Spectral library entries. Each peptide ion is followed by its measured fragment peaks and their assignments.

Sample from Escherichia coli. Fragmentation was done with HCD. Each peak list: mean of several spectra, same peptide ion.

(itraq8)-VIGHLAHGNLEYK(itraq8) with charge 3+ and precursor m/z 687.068
110.072 / 100 Imm-H
139.088 / 7
141.094 / 6
141.103 / 6
143.102 / 11
145.101 / 13
145.111 / 6
147.109 / 10
149.117 / 7
163.112 / 8
166.103 / 8
167.094 / 6 internal-GH-CO
181.110 / 6 internal-AH-CO
195.089 / 10 internal-GH
201.184 / 37
203.185 / 9
205.192 / 12
209.105 / 7 internal-AH
219.195 / 23
221.196 / 6
223.202 / 7
259.095 / 7
305.212 / 13 whole tag
323.222 / 7
342.230 / 9
356.228 / 18 b4^2
376.287 / 6 a1
404.281 / 28 b1
412.770 / 6 b5^2
451.319 / 16 y1
517.370 / 10 b2
574.389 / 15 b3
602.352 / 7 b9^2
614.384 / 9 y2
683.454 / 7 a4
711.448 / 15 b4
743.425 / 6 y3
824.534 / 9 b5
895.572 / 9 b6
1027.578 / 8 y6
Assignment confidence: high, 99%

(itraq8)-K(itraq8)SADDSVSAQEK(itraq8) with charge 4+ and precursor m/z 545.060
101.072 / 28 Imm-Q
110.072 / 19
131.082 / 35 internal-SA-CO
139.087 / 15
141.103 / 15
143.102 / 23
145.101 / 29
145.111 / 15
147.109 / 25
149.117 / 15
153.109 / 16
159.077 / 25 internal-SA
163.099 / 23
163.112 / 19
165.118 / 15
166.103 / 42
201.184 / 98
203.185 / 25
205.191 / 31
219.194 / 84
221.195 / 20
223.202 / 24
305.211 / 22 whole tag
323.222 / 24
345.708 / 21 y3-H2O^2
369.260 / 35 b1^2
448.295 / 15 b3^2
451.318 / 68 y1
505.809 / 40 b4^2
562.352 / 16 y2-H2O
563.321 / 100 b5^2
580.362 / 44 y2
592.840 / 16
597.833 / 50 b6-H2O^2
606.838 / 86 b6^2
642.374 / 16
656.376 / 21 b7^2
690.883 / 49 b8-H2O^2
691.389 / 56 y3-NH3
784.488 / 28
Assignment confidence: high, 99%

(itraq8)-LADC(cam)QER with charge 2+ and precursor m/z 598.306
101.072 / 11 Imm-Q
110.072 / 14
133.044 / 13 Imm-C(cam)
139.087 / 20
141.103 / 11
143.101 / 25
145.101 / 25
145.110 / 15
147.109 / 24
149.117 / 17
157.098 / 13
158.093 / 25 y1-NH3
160.088 / 15
161.111 / 16
162.095 / 12
163.099 / 41
163.112 / 20
165.118 / 21
166.102 / 72
175.120 / 94 y1
201.184 / 79
203.185 / 23
205.191 / 34
219.194 / 42
221.195 / 12
223.202 / 17
304.228 / 13
305.210 / 26 whole tag
323.221 / 19
418.295 / 45 b1
451.316 / 11
489.334 / 13 b2
592.254 / 73 y4
604.361 / 28 b3
707.280 / 20 y5
778.318 / 45 y6
891.403 / 100
977.419 / 14
1051.501 / 16
1053.501 / 19
Assignment confidence: high, 99%

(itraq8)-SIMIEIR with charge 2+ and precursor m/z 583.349
102.056 / 7 Imm-E
104.054 / 12 Imm-M
110.072 / 20
143.101 / 9
145.101 / 8
147.110 / 9
149.117 / 8
156.114 / 8
158.093 / 20 y1-NH3
163.099 / 8
163.112 / 8
175.120 / 73 y1
176.115 / 11
186.079 / 8
201.125 / 9
201.184 / 38
203.185 / 12
205.192 / 13
219.195 / 19
243.135 / 8 internal-IE
271.178 / 17 y2-NH3
288.205 / 100 y2
323.223 / 12
332.166 / 11
374.233 / 14
392.244 / 24 b1
451.319 / 7
505.330 / 19 b2
636.371 / 31 b3
661.375 / 15 y5
749.456 / 13 b4
774.460 / 12 y6
861.492 / 81
878.499 / 21 b5
947.514 / 8
1017.585 / 10
1019.589 / 13
1021.597 / 17
1023.600 / 18
1025.605 / 10
Assignment confidence: high, 99%